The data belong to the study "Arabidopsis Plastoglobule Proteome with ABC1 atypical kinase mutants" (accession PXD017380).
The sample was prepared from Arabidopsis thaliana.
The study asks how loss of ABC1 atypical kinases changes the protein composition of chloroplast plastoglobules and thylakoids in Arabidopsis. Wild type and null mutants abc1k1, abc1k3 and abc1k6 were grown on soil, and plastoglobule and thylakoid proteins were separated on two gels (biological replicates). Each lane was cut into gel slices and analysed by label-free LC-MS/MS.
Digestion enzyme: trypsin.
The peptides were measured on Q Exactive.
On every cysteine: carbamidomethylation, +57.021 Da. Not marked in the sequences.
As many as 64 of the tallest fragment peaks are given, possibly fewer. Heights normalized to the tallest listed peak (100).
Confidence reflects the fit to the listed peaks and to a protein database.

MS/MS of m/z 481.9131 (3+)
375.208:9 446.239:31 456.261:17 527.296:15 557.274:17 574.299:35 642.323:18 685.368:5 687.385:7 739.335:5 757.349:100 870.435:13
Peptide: RADLADDLQAEAR
Posterior probability: 99%
Also possible: none
Elemental formula: C58H98N20O23; Precursor mass error: +4.2 ppm; Intensity explained: 95%; Bond coverage: 6 of 12; Measured neutral mass: 1442.717 Da; Order not shown by the fragments: R1-L4, A10-R13
Annotation: 446.239 [y4], 456.261 [b4], 527.296 [b5], 557.274 [y5-NH3], 574.299 [y5], 642.323 [b6], 687.385 [y6], 739.335 [b7-H2O], 757.349 [b7], 870.435 [b8]